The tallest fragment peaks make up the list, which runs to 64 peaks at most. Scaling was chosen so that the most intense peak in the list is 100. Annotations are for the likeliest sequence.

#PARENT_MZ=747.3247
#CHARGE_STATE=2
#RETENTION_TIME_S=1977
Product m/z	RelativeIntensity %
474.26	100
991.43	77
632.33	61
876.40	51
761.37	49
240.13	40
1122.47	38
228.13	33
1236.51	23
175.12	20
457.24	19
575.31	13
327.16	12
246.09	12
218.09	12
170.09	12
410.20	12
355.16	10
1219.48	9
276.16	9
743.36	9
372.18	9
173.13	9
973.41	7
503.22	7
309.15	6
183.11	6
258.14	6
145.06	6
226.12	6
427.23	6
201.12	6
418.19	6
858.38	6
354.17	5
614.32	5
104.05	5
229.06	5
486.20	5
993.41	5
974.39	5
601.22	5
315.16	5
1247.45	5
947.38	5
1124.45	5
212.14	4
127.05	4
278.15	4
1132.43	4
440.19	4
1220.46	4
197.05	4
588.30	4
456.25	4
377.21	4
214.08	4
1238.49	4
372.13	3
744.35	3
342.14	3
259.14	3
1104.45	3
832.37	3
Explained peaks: 175.12 is y1, 276.16 is y2, 377.21 is y3, 474.26 is y4, 575.31 is y5, 632.33 is y6, 761.37 is y7, 876.40 is y8, 991.43 is y9, 1122.47 is y10, 1236.51 is y11, 145.06 is b2, 258.14 is b3, 372.18 is b4, 503.22 is b5, 259.14 is y2-NH3, 456.25 is y4-H2O, 457.24 is y4-NH3, 614.32 is y6-H2O, 743.36 is y7-H2O, 744.35 is y7-NH3, 858.38 is y8-H2O, 973.41 is y9-H2O, 974.39 is y9-NH3, 1104.45 is y10-H2O, 1219.48 is y11-NH3, 127.05 is b2-H2O, 240.13 is b3-H2O, 354.17 is b4-H2O, 355.16 is b4-NH3, 486.20 is b5-NH3, 601.22 is b6-NH3, 173.13 is int(SL-CO), 183.11 is int(SL-H2O), 201.12 is int(SL), 218.09 is int(NM-CO), 228.13 is int(LN), 246.09 is int(NM), 315.16 is int(SLN), 104.05 is immonium M
Peptide matches:
1) GSLNMDDEGTPTTR (prob. 0.99)
Modifications: none
Precursor mass error: -7.7 ppm
Cleavages seen: 12 of 13
Source protein: Putative peptidase (tldD, A0A0K2GAC9)
Position in protein: 319-332
Protein's organism: Nitrospira moscoviensis
Stretches of unproven order: G1-S2

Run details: The sample derives from Nitrospira moscoviensis. Recorded for this sample: run type: fraction series; strain: M-1; genome: NZ_CP011801.1; material: cells; medium: NOB mineral salts medium with nitrite; setting: membrane bioreactor, steady state; extract: soluble protein fraction, high pH reversed-phase fractionated; fraction: high pH fraction 1. The proteins had been digested by trypsin. Instrument = Q Exactive.